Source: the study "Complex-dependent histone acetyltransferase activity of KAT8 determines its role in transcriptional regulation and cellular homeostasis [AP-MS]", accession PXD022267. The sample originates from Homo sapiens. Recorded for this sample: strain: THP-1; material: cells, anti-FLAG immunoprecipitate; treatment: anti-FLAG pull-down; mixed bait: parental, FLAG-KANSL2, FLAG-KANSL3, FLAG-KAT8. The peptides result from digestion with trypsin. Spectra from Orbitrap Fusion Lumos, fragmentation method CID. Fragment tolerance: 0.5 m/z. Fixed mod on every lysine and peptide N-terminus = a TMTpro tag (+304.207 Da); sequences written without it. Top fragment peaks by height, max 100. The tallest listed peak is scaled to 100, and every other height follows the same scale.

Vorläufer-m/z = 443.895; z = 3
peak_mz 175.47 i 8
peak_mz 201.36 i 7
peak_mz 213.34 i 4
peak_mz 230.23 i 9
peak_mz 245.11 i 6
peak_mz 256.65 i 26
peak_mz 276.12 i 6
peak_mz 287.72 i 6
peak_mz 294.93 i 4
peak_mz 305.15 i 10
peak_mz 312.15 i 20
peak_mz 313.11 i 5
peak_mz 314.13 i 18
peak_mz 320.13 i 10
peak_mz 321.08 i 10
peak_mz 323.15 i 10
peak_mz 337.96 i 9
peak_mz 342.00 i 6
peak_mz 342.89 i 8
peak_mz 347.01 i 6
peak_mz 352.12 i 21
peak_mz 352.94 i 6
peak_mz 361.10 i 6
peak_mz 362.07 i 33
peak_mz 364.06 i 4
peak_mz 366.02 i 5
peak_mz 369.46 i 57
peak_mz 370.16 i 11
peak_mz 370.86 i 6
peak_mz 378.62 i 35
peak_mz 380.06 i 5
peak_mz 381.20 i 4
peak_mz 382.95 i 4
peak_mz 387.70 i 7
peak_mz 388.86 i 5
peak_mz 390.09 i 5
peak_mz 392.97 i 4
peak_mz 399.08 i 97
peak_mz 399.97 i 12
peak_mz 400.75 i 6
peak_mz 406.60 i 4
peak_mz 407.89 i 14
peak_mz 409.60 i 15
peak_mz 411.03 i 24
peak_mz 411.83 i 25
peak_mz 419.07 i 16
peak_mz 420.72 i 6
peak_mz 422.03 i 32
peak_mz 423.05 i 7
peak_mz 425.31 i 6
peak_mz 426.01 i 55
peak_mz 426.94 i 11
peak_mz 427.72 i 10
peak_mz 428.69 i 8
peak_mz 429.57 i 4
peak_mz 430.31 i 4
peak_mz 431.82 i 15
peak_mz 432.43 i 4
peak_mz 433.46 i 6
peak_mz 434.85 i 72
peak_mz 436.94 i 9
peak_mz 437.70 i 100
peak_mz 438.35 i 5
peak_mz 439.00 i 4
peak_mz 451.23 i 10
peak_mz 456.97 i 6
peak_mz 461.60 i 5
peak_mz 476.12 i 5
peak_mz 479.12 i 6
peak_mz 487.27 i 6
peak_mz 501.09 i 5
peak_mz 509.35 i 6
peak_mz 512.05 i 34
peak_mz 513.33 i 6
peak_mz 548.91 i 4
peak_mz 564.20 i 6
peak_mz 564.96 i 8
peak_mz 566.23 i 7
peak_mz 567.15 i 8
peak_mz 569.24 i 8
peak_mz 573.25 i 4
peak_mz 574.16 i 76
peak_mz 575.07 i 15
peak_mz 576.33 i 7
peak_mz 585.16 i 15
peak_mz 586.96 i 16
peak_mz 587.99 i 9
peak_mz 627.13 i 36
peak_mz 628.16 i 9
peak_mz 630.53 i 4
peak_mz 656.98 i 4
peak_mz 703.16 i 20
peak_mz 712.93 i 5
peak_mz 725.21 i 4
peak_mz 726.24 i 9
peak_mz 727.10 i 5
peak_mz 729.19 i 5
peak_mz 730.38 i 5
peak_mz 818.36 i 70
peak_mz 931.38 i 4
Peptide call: GPDEDLSHR, 99%
Chemical formula: C49[13C]7H89N15[15N]2O20
Matched intensity: 46%
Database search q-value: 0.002
Neutral mass: 1328.663 Da
Cleavage: one end was not made by the enzyme
Residues whose order the peaks leave open: P2-D3, H8-R9
Ions assigned:
- 312.15: y2
- 399.08: y3
- 512.05: y4
- 256.65: y4^2+
- 627.13: y5
- 314.13: y5^2+
- 378.62: y6^2+
- 362.07: b1
- 574.16: b3
- 703.16: b4
- 352.12: b4^2+
- 818.36: b5
- 409.60: b5^2+
- 931.38: b6
- 305.15: y5-H2O^2+
- 569.24: b8-H2O^2+
- 437.70: p-H2O^3+
- 399.97: y3 M+1
- 575.07: b3 M+1
- 628.16: y5 M+1